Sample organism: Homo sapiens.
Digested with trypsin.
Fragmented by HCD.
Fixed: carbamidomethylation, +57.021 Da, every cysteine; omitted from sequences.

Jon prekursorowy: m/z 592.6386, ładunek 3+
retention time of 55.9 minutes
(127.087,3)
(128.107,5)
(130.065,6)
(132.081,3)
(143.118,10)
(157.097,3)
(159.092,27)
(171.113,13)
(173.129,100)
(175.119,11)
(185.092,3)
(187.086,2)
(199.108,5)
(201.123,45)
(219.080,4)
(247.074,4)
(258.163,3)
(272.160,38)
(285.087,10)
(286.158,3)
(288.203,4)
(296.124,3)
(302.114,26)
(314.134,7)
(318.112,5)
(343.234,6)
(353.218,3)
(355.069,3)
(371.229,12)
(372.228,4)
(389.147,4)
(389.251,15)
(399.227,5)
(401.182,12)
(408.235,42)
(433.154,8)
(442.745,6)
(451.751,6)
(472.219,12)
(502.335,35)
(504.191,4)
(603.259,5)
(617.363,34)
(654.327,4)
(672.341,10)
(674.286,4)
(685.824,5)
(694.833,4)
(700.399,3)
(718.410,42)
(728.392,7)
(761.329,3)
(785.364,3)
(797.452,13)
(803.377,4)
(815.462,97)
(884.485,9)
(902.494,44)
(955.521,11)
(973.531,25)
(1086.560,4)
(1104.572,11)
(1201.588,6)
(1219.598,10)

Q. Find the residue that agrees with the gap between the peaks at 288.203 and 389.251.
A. The peaks are 101.048 apart, matching threonine (T) with residue mass 101.048.

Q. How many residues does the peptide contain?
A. Number of residues: 16.

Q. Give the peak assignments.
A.
AV-CO internal	143.118
SP-CO internal	157.097
W immonium	159.092
AV internal	171.113
a2	173.129
y1	175.119
SP internal	185.092
PT internal	199.108
b2	201.123
DM-CO internal	219.080
DM internal	247.074
b3	272.160
y2	288.203
PTD-H2O internal	296.124
WD internal	302.114
PTD internal	314.134
DMA internal	318.112
a4	343.234
b4-H2O	353.218
b4	371.229
y3-NH3	372.228
y3	389.251
y7-H2O^2	399.227
VWD internal	401.182
y7^2	408.235
WDM internal	433.154
y8-H2O^2	442.745
y8^2	451.751
AVWD internal	472.219
y4	502.335
WDMA internal	504.191
y5	617.363
b6-H2O	654.327
b6	672.341
y12-NH3^2	694.833
y6-H2O	700.399
y6	718.410
b7-H2O	785.364
y7-H2O	797.452
b7	803.377
y7	815.462
y8-H2O	884.485
y8	902.494
y9-H2O	955.521
y9	973.531
y10-H2O	1086.560
y10	1104.572
y11-H2O	1201.588
y11	1219.598

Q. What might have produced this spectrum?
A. SIAVWDMASPTDITLR (near certain)

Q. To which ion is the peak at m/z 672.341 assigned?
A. mz=672.341; ion=b6; description=the first 6 residues (SIAVWD), charge 1+

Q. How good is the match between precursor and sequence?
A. The error is +0.9 ppm, given a calculated m/z of 592.6381.

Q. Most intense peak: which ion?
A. Ion: a2. m/z: 173.129. Corresponds to the first 2 residues (SI), charge 1+, minus CO.

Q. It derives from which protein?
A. F-box/WD repeat-containing protein 1A (BTRC, Q9Y297), residues 404 to 419.